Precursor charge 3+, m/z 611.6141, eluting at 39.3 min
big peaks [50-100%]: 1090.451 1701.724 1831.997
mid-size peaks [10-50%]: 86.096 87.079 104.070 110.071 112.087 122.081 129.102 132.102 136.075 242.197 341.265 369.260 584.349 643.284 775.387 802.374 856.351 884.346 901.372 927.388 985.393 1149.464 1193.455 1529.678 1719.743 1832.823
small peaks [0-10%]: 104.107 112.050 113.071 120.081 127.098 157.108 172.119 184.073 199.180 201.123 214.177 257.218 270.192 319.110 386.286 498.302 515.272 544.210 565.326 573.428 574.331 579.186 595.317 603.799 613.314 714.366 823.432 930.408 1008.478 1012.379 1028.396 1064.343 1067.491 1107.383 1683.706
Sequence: RPGGFQAHYRDEDGDL - high
Modifications: none
Monoisotopic mass: 1831.8238 Da
Error: -1.8 ppm
Intensity explained: 26%
Species: Homo sapiens
Neutral mass: 1831.820 Da
Order not fixed by the main ion series: R1-F5, Q6-A7, H8-D13, G14-D15
Peak annotations: imm(L/I) (86.096); imm(H) (110.071); imm(R-NH3) (112.087); imm(F) (120.081); y1 (132.102); imm(Y) (136.075); b5 (515.272); b7 (714.366); b13 (1529.678); b15-H2O (1683.706); b15 (1701.724); precursor (1832.823)

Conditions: Species in the dataset: Homo sapiens and Human immunodeficiency virus 1. The study examines how HLA-C*12:02-restricted CD8+ T cells select an HIV-1 Pol escape mutant (PolV472A) and how KIR2DL2+ NK cells recognise cells infected with it. HLA class I immunopeptidomes were profiled from CD4.221-C*12:02 cells infected with wild-type NL4-3 or the PolV472A mutant virus, each sample split into odd and even HPLC fraction pools. The workflow contained no protease digestion step. Instrument = Q Exactive HF.